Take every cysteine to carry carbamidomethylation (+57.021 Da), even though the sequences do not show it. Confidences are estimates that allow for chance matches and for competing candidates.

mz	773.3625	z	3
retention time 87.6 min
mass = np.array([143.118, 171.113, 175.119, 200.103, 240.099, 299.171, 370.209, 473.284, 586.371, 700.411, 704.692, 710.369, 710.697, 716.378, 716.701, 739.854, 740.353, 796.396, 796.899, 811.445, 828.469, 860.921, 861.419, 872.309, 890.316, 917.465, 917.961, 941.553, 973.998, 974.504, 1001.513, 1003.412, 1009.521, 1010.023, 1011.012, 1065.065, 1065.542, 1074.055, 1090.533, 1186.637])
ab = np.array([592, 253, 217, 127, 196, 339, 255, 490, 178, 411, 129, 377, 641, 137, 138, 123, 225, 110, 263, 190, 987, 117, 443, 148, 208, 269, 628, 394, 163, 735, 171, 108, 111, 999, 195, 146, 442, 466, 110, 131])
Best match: EQEEDQMLENMIQNLGLQR
How sure: firm
Mods: none; Elemental formula: C94H156N28O36S2; Precursor error: -0.9 ppm; Intensity explained: 32%; Protein: MICAL-like protein 2 (Micall2, Q3TN34); Location: 971-989; Order taken from the database: E1-M7, N10-M11, G16-Q18
Explained peaks:
y(7): 828.469
y(4): 473.284
y(6): 700.411
y(8): 941.553
internal-GLQ: 299.171
y(1): 175.119
b(7): 890.316
b(2)-H2O: 240.099
y(7)-NH3: 811.445
y(5): 586.371
b(7)-H2O: 872.309
y(10): 1186.637
b(8): 1003.412

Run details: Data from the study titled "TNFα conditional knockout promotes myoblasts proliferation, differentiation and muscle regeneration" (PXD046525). The sample was taken from Mus musculus. The sample: material: primary myoblasts; genotype: floxed control (Tnf flox); time: 2 days differentiation; extract: nuclear protein fraction. Proteolysis: trypsin. MS2 spectra: HCD, acquired on Orbitrap Exploris 480.